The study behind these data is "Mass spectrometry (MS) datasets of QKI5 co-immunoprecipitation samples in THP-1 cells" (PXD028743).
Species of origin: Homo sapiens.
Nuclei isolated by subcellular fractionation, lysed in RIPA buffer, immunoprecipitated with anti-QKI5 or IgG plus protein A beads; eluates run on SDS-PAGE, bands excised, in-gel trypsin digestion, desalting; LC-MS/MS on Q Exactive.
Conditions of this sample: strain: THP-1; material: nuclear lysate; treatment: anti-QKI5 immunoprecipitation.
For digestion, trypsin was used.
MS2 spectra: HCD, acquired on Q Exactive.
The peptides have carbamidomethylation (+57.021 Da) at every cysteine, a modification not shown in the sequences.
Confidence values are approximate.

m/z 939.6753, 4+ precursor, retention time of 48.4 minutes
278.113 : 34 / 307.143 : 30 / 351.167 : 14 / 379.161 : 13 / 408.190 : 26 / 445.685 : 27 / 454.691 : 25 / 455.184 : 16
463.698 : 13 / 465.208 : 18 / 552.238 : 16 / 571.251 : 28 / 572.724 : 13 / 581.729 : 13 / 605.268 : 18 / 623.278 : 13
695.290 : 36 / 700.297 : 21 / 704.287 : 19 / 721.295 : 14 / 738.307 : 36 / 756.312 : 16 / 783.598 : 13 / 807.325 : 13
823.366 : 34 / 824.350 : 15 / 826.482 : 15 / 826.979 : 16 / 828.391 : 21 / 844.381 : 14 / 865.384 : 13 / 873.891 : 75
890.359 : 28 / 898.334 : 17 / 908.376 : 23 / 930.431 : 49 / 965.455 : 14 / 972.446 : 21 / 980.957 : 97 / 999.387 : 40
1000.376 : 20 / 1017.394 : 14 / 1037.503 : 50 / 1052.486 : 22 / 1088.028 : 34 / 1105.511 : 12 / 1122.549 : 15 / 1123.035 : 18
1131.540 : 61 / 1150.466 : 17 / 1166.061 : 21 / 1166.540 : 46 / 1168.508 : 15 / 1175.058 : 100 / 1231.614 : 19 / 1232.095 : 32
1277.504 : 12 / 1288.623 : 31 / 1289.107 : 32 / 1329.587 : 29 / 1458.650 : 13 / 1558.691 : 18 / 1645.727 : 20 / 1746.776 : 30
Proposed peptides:
* [Acetyl]-TPQNSADCTYNLSSTLTLTSTQYNSHKEYTCK | likely
Observed mass: 3754.672 Da
Annotation:
307.143 y2
408.190 y3
571.251 y4
700.297 y5
828.391 y6
965.455 y7
1052.486 y8
1166.540 y9
1329.587 y10
1558.691 y12
1645.727 y13
823.366 y13^2+
1746.776 y14
873.891 y14^2+
930.431 y15^2+
980.957 y16^2+
1037.503 y17^2+
1088.028 y18^2+
1131.540 y19^2+
1175.058 y20^2+
1231.614 y21^2+
1288.623 y22^2+
756.312 b7
1017.394 b9
865.384 y14-NH3^2+
972.446 y16-NH3^2+
1122.549 y19-H2O^2+
1123.035 y19-NH3^2+
1166.061 y20-H2O^2+
351.167 b3-H2O
465.208 b4-H2O
552.238 b5-H2O
623.278 b6-H2O
738.307 b7-H2O
898.334 b8-H2O
999.387 b9-H2O
1000.376 b9-NH3
278.113 internal YN
379.161 internal TYN